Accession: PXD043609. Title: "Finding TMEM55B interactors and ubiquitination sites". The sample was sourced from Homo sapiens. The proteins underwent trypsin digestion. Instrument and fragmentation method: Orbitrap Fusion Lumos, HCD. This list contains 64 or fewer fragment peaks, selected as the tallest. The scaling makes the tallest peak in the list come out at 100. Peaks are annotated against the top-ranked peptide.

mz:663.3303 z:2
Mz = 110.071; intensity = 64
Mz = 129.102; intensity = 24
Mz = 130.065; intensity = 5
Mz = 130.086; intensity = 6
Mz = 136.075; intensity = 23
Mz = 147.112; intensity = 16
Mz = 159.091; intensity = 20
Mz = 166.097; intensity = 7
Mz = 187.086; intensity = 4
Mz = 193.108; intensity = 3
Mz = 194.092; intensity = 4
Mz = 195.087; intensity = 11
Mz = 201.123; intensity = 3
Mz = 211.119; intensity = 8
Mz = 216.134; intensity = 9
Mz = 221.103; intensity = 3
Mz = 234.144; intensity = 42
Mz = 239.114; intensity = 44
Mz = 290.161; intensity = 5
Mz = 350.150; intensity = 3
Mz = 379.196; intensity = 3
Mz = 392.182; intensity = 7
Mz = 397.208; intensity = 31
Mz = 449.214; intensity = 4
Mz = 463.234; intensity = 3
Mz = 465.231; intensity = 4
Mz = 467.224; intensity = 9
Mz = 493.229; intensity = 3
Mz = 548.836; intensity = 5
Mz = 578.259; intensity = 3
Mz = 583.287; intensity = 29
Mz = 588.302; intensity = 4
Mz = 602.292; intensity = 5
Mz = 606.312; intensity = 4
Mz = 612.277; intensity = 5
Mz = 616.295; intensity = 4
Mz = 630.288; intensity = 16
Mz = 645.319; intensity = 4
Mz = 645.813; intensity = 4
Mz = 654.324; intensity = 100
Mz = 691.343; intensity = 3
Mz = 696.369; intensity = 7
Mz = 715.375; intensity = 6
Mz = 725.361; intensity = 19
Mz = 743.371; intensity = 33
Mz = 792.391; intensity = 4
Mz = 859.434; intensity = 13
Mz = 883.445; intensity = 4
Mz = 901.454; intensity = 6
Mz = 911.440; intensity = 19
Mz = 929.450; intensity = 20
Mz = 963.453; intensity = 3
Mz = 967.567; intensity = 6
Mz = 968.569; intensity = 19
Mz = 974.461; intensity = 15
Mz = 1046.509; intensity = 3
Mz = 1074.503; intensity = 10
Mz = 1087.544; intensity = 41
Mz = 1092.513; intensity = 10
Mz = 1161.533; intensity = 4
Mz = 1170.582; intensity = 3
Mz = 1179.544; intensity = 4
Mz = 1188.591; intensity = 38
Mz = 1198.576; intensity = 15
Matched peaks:
110.07,Imm-H
129.10,y1-18
130.09,y1-17
136.08,Imm-Y
147.11,y1
159.09,Imm-W
211.12,a2
216.13,y2-18
221.10,b2-18
234.14,y2
239.11,b2
350.15,int WY
379.20,y3-18
392.18,int LDY
397.21,y3
449.21,b4-18
463.23,int YIW
465.23,b7(2+)
467.22,b4
493.23,int TLDY
578.26,int DYIW
583.29,y4
602.29,a5
612.28,b5-18
630.29,b5
654.32,p-18(2+)
696.37,y5
715.38,a6
725.36,b6-18
743.37,b6
859.43,y6
901.45,a7
911.44,b7-18
929.45,b7
974.46,y7
1074.50,b8-18
1087.54,y8
1092.51,b8
1161.53,b9-18
1170.58,y9-18
1179.54,b9
1188.59,y9
Likeliest peptide: HTLDYIWYSK - 0.99
Mods: none | Precursor error: +0.6 ppm | Matched intensity: 86% | Cleavages seen: 9 of 9 | Protein match: Nocturnin (NOCT, Q9UK39) | Residues: 374-383